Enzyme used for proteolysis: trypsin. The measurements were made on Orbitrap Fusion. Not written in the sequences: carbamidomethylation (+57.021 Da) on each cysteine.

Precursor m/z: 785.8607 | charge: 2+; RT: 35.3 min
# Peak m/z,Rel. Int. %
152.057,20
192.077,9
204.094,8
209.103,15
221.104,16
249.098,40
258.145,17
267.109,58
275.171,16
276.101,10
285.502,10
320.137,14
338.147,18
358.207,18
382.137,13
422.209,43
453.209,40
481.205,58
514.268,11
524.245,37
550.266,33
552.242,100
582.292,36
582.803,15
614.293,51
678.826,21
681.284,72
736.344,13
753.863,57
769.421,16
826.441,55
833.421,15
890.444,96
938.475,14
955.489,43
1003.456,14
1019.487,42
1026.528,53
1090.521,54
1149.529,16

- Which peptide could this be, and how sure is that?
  {"VDEHAEGPSVQM(+15.99)QK": "near certain"}

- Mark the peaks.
  int(HA) 209.103, int(EH-H2O) 249.098, y2-NH3 258.145, int(EH) 267.109, y2 275.171, int(QM(+15.99)) 276.101, int(EHA-H2O) 320.137, int(EHA) 338.147, y3-CH4SO 358.207, int(DEH) 382.137, y3 422.209, a4 453.209, b4 481.205, a5 524.245, y4 550.266, b5 552.242, y11-CH4SO 2+ 582.292, y11 2+ 614.293, b6 681.284, precursor-CH4SO 2+ 753.863, y7-CH4SO 769.421, y8-CH4SO 826.441, y7 833.421, y8 890.444, y9-CH4SO 955.489, b10-H2O 1003.456, y9 1019.487, y10-CH4SO 1026.528, y10 1090.521, b11 1149.529